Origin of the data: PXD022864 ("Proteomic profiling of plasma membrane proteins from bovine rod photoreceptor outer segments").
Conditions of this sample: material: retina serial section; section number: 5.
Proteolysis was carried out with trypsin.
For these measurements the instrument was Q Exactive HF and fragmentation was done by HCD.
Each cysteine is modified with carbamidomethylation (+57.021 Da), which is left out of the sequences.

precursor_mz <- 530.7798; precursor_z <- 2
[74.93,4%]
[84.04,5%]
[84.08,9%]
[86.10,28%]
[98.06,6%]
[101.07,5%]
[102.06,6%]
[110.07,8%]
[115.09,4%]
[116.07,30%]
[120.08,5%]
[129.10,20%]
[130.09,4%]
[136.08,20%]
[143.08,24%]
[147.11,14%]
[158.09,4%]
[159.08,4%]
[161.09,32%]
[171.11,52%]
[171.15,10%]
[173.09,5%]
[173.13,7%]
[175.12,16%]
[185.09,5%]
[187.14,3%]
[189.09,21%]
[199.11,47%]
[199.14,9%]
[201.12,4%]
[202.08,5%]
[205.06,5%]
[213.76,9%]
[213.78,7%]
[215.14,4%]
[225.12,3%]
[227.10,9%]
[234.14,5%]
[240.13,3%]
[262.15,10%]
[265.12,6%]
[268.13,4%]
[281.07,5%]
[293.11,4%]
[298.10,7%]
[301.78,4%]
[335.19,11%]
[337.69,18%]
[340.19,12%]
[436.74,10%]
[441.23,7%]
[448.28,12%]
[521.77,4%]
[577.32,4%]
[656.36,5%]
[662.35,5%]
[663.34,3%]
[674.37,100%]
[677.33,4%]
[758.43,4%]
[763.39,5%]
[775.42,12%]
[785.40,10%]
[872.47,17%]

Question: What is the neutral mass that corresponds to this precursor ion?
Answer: First m/z − 1.00728, then × 2: 1059.545 Da.

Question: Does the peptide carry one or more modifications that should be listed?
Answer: Negative.

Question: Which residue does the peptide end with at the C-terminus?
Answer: Lysine (K).

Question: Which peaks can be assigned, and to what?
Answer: 147.11 = y1, 234.14 = y2, 335.19 = y3, 448.28 = y4, 577.32 = y5, 674.37 = y6, 337.69 = y6^2, 775.42 = y7, 872.47 = y8, 436.74 = y8^2, 189.09 = b2, 129.10 = y1-18, 130.09 = y1-17, 656.36 = y6-18, 268.13 = b3-18, 161.09 = a2, 521.77 = precursor-18^2, 171.11 = TP-28 internal, 187.14 = LT-28 internal, 199.11 = TP internal, 215.14 = LT internal, 227.10 = PE internal, 340.19 = PEL internal, 441.23 = TPEL internal, 84.04 = E-18 immonium, 84.08 = K-17 immonium, 86.10 = L/I immonium, 102.06 = E immonium

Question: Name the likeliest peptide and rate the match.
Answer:
- STPTPELTSK [99%]

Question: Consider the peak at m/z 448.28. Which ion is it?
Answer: m/z 448.28: y4, the last 4 residues (LTSK), charge 1+.